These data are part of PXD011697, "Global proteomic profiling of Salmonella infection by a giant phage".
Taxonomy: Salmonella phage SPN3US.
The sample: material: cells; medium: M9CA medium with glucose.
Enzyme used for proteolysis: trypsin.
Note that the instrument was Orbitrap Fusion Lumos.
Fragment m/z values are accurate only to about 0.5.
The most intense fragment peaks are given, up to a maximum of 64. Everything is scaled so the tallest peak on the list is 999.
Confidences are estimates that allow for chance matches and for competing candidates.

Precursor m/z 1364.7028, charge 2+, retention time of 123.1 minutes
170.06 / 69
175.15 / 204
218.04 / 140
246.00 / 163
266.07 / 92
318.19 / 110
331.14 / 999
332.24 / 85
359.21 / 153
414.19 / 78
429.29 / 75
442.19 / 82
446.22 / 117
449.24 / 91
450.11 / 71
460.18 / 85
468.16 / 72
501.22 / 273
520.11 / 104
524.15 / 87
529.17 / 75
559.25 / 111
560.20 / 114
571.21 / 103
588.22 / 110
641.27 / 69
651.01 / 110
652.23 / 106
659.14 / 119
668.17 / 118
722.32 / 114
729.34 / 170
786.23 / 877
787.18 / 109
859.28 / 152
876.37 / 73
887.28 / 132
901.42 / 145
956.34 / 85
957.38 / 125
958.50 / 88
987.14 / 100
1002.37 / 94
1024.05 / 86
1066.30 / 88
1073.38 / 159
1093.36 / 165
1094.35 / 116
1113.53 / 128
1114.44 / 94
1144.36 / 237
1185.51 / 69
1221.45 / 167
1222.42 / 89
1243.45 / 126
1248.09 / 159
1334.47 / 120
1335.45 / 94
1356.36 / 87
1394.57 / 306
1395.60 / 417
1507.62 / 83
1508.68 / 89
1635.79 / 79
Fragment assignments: y1 = 175.15; y3 = 331.14; y4 = 446.22; y5 = 559.25; y7 = 729.34; y9 = 957.38; y11 = 1113.53; y14 = 1394.57; y16 = 1635.79; y24^2+ = 1248.09; b9 = 956.34; b10 = 1093.36; b11 = 1221.45; b12 = 1334.47; y4-NH3 = 429.29; y6-NH3 = 641.27; b2-NH3 = 218.04; a5 = 524.15; y9 isotope = 958.50; b10 isotope = 1094.35; y11 isotope = 1114.44; b11 isotope = 1222.42; b12 isotope = 1335.45
Peptide call: FSPGYMAMAHQLPIAGVVEAVIDGVR 0.99
Modifications: none | Calculated monoisotopic mass: 2727.3877 Da | Matched intensity: 40% | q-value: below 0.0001 | Neutral mass: 2727.391 Da | Residues whose order the peaks leave open: F1-S2, P3-A9, P13-A15, G16-V17, V18-E19, A20-V21, G24-V25